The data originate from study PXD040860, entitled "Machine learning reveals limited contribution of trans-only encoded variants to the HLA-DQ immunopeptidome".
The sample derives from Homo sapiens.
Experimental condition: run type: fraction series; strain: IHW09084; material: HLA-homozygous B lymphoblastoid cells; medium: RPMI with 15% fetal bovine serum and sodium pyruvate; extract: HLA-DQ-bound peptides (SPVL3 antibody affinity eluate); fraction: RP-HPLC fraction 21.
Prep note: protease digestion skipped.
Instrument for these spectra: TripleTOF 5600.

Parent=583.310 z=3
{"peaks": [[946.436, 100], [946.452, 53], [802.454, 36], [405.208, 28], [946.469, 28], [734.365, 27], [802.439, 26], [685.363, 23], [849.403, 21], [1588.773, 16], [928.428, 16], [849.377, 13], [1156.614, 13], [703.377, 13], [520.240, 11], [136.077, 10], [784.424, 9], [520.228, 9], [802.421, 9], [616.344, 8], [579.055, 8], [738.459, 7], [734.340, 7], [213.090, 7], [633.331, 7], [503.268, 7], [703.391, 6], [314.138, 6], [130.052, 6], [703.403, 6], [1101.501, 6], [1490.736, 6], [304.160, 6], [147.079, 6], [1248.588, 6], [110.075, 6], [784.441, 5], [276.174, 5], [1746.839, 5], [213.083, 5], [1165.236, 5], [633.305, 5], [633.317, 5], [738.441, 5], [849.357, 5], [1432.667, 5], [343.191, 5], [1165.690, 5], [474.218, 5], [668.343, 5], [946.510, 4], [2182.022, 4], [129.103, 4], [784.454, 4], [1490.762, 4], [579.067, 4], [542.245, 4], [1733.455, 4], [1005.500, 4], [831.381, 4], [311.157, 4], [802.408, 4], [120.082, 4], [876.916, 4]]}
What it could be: {"KM[Oxidation]INLSVPDTIDERT": "90%"}
Molecular formula: C73H126N20O27S; Backbone bonds with an ion: 9 of 14; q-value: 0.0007; Protein match: Plastin-2 (LCP1, P13796); Position in protein: 165-179; Observed mass: 1746.908 Da
Fragment ions:
y8	946.452
b7	802.454
y3	405.208
y6	734.365
b6-H2O	685.363
y7	849.403
y8-H2O	928.428
b6	703.377
y4	520.240
b5	616.344
b4	503.268
b7-H2O	784.441
y5	633.317
b6-H2O++	343.191
internal PDTID	542.245
y7-H2O	831.381